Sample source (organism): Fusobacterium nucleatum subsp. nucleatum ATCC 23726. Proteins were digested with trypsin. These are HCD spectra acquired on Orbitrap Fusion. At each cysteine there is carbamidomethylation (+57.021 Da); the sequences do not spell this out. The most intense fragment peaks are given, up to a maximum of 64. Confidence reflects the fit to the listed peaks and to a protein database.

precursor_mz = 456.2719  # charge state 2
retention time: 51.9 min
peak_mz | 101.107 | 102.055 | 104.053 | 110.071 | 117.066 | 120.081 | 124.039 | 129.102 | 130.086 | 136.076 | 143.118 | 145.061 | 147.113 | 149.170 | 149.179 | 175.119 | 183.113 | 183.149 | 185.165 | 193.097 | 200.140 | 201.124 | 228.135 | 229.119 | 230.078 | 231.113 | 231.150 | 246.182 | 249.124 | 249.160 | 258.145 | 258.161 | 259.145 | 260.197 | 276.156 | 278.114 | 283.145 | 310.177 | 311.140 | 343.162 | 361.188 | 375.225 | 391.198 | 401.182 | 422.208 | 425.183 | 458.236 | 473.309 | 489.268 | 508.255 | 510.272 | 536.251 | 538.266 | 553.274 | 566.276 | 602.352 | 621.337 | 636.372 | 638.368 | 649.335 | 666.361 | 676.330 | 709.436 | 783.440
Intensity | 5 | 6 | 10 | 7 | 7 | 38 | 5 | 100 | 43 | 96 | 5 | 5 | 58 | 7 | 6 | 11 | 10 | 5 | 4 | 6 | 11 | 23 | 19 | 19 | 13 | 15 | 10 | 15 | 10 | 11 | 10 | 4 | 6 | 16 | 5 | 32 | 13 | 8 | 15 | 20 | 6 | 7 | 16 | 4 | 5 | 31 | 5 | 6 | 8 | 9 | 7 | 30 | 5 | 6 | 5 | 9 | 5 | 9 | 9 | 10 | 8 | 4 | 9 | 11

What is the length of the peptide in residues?
7 residues.

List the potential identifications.
KFYNIVK, 99%

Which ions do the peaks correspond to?
101.107 a1, 120.081 immonium F, 129.102 y1-H2O, 130.086 y1-NH3, 136.076 immonium Y, 147.113 y1, 246.182 y2, 258.161 b2-H2O, 259.145 b2-NH3, 310.177 y5-NH3^2+, 391.198 YNI internal, 422.208 b3-NH3, 425.183 FYN internal, 473.309 y4, 536.251 b4-NH3, 538.266 FYNI internal, 553.274 b4, 636.372 y5, 638.368 a5, 649.335 b5-NH3, 666.361 b5, 783.440 y6

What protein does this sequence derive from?
Tyrosine--tRNA ligase (tyrS, Q8RH57), residues 399 to 405.

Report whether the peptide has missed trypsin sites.
It contains 1, located after K1.

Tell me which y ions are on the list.
y1, y2, y4, y5 and y6.

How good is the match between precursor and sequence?
The calculated m/z comes out at 456.2711, for an error of +1.8 ppm.